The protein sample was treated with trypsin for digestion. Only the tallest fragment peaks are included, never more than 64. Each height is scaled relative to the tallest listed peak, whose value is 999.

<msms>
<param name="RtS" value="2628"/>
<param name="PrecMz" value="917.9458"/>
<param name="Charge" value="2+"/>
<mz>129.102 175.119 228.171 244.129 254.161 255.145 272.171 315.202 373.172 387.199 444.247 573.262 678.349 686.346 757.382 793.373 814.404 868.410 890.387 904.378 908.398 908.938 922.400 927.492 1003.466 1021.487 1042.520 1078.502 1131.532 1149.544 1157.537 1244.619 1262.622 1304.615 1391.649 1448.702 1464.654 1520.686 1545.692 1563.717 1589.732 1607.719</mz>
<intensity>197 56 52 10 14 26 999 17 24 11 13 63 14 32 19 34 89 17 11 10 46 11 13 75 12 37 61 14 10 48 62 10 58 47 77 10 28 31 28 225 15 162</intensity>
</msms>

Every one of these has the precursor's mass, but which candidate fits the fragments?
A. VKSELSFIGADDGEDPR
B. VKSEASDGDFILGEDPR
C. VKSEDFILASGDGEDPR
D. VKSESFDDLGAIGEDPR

Answer: D, VKSESFDDLGAIGEDPR. Count the b and y ions that match: 14 for A, 16 for B, 14 for C and 27 for D.

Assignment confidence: very strong
Fragment ions:
272.17,y2
1563.72,b15
1607.72,y15
814.40,y8
1391.65,y13
927.49,y9
573.26,y5
1157.54,y11
1042.52,y10
1262.62,b12
175.12,y1
228.17,b2
1149.54,b11
1304.62,y12
908.40,b8
1021.49,b9
793.37,b7
686.35,y6
1520.69,y14
1545.69,b15-H2O
255.15,y2-NH3
757.38,y7
868.41,y16^2
315.20,b3
254.16,y2-H2O
1078.50,b10
678.35,b6
444.25,b4
1003.47,b9-H2O
387.20,y3
908.94,precursor-H2O^2
890.39,b8-H2O
1244.62,b12-H2O
1448.70,b14
1131.53,b11-H2O